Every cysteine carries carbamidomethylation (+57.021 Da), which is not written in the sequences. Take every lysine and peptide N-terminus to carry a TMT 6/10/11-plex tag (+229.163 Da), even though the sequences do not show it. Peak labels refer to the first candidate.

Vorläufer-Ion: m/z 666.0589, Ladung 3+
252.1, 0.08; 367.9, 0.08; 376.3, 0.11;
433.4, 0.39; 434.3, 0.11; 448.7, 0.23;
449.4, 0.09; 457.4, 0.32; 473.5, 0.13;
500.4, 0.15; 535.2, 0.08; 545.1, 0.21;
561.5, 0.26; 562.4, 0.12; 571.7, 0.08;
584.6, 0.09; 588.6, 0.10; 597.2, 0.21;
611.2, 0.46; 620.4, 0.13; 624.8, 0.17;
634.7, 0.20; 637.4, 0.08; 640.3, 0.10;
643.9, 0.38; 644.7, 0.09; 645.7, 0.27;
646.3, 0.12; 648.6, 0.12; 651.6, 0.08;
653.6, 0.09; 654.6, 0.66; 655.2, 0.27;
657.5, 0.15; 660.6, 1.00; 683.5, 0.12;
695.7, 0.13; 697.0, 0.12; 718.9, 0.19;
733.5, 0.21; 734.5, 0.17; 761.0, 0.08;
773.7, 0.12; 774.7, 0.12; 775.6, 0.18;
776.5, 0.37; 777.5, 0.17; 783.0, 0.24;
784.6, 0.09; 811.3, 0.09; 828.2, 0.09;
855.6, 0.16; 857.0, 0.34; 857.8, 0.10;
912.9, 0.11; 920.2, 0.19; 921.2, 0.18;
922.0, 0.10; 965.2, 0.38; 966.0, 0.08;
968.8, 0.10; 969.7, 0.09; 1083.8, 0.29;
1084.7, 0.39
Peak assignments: y_1 +K 376.3, y_2 +G 433.4, y_3 +Q 561.5, y_5 +NT 776.5, y_6++ +H 457.4, y_8++ +LD 571.7, y_10++ +TA 657.5, b_3 +IQI 584.6, b_4 +V 683.5, b_5 +T 784.6, b_6 +A 855.6, b_7 +L 968.8, b_8 +D 1083.8, b_9++ +H 611.2, b_13++ 811.3, y_2 13C 434.3, y_3 13C 562.4, y_5 13C 777.5
Matches:
- IQIVTALDHNTQGK (prob. 99%)
Modifications: only the fixed ones | Calculated monoisotopic mass: 1995.1519 Da | Error: +1.5 ppm | Matched intensity: 28% | Protein match: Nuclear receptor subfamily 2 group C member 1 (NR2C1, P13056) | Residues: 29-42 | Neutral mass: 1995.155 Da

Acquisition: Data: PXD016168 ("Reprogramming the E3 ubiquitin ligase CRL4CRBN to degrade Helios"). Sample from Homo sapiens. Sample details: run type: fraction series; strain: Jurkat; material: cells; health: T-cell acute lymphoblastic leukemia cell line; time: 4 hours; tmt channels: vehicle (DMSO) x3, ALV1 1 µM, ALV2 1 µM; fraction: 20. The sample was digested using trypsin. Fragmentation by CID; spectra measured on Orbitrap Fusion Lumos. Low-resolution MS/MS; allow 0.5 m/z on fragment masses.